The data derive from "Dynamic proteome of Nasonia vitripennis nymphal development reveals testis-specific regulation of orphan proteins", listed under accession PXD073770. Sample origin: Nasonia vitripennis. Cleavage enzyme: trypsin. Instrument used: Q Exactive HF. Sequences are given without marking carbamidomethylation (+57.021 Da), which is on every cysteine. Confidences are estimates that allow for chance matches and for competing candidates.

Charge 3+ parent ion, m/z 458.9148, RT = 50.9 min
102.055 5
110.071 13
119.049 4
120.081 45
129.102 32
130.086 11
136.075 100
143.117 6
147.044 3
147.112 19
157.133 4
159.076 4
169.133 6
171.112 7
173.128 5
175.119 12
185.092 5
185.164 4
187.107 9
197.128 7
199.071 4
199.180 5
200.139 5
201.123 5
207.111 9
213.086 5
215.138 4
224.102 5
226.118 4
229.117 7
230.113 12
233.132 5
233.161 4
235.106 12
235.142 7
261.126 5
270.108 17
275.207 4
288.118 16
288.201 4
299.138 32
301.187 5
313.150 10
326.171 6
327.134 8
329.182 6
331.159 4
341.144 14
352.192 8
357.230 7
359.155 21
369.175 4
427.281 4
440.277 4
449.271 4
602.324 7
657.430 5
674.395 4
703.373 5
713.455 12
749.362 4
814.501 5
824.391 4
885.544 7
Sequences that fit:
- YYYATPDLLKK - 99%
PTMs: none
Chemical formula: C67H99N13O18
Error: -0.4 ppm
Intensity explained: 39%
Protein's organism: Nasonia vitripennis
Order taken from the database: P6-L9
Matched peaks:
147.112 y1
275.207 y2
713.455 y6
357.230 y6 2+
814.501 y7
885.544 y8
327.134 b2
129.102 y1-H2O
130.086 y1-NH3
299.138 a2
326.171 PDL internal
136.075 imm(Y)